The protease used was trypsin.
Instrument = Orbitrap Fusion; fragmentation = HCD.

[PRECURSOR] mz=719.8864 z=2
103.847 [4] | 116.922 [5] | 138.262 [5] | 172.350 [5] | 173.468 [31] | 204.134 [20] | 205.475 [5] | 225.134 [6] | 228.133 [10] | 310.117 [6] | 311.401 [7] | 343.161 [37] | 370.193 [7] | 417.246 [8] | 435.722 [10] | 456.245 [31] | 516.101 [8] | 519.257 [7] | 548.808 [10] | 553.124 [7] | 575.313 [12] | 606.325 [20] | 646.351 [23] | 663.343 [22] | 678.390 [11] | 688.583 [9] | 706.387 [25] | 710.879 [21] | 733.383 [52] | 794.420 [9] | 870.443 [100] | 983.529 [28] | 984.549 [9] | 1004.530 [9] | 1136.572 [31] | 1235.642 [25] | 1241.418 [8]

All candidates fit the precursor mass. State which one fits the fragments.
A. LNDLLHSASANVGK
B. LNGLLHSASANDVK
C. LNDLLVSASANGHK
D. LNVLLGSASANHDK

Answer: A (LNDLLHSASANVGK).

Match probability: 99%
Peaks accounted for: 204.134 is y2, 228.133 is b2, 343.161 is b3, 417.246 is y4, 435.722 is y9^2, 456.245 is b4, 548.808 is y11^2, 575.313 is y6, 606.325 is y12^2, 646.351 is y7, 663.343 is y13^2, 678.390 is a6, 706.387 is b6, 710.879 is p-18^2, 733.383 is y8, 870.443 is y9, 983.529 is y10, 1136.572 is b11, 1235.642 is b12